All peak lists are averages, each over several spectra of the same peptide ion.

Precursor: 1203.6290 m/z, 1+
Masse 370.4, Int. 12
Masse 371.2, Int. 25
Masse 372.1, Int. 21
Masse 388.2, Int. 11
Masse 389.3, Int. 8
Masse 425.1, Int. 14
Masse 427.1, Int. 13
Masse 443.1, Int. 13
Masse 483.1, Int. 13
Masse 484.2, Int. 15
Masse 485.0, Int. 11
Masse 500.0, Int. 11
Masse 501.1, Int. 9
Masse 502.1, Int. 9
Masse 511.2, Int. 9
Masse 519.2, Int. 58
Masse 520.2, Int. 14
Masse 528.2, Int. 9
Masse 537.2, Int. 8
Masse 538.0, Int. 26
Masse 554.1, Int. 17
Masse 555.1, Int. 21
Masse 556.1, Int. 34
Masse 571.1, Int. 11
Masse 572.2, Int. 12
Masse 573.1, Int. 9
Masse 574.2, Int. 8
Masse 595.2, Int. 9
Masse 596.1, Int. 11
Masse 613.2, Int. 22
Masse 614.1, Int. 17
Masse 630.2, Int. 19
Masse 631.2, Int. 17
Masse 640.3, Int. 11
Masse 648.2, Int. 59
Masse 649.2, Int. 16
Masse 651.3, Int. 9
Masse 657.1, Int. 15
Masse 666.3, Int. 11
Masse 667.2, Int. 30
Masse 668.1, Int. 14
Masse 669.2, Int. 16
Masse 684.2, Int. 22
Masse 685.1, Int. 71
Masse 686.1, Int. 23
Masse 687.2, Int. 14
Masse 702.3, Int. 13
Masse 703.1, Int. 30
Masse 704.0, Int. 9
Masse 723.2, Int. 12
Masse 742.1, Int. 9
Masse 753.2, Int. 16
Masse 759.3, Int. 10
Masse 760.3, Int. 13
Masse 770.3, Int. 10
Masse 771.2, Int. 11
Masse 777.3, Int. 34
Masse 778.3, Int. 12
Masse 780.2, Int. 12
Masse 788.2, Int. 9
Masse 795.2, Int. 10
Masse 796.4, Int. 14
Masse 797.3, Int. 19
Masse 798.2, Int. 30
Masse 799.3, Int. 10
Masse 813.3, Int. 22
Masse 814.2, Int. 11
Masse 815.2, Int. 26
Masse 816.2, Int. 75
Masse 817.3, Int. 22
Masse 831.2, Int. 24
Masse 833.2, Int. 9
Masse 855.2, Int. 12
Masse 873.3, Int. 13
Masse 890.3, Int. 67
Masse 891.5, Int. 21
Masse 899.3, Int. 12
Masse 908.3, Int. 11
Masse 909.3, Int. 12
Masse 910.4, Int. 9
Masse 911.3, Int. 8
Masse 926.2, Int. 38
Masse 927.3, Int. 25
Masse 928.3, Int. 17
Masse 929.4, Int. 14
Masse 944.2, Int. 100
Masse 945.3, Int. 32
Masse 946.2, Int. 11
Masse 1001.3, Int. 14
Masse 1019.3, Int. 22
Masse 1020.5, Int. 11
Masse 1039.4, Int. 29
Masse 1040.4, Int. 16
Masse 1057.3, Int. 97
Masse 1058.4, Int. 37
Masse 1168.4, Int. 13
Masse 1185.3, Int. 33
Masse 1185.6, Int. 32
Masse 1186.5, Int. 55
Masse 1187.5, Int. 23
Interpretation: ALEIEEMQLK
Estimated confidence: 99%
Mods: none
Chemical formula: C52H90N12O18S
Calculated mass: 1202.6217 Da
Intensity explained: 50%
Protein: DNA-directed RNA polymerase subunit beta (rpoB, P0A8V2)
Organism: Escherichia coli
Order taken from the database: A1-L2
Ions assigned: 944.2 b8, 1057.3 b9, 816.2 b7, 685.1 b6, 890.3 y7, 648.2 y5, 519.2 y4, 926.2 b8-H2O, 1058.4 b9 isotope, 556.1 b5, 777.3 y6, 1185.3 precursor-H2O, 945.3 b8 isotope, 667.2 b6-H2O, 798.2 b7-H2O, 1039.4 b9-H2O, 927.3 b8-H2O isotope, 686.1 b6 isotope, 1019.3 y8, 817.3 b7 isotope, 630.2 y5-H2O, 1040.4 b9-H2O isotope, 649.2 y5 isotope, 668.1 b6-H2O isotope, 520.2 y4 isotope, 1001.3 y8-H2O, 427.1 b4, 778.3 y6 isotope, 799.3 b7-H2O isotope, 788.2 a7

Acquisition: Biological source: Escherichia coli. Fragmentation method: CID. MS2 resolution: low (0.5 m/z tolerance).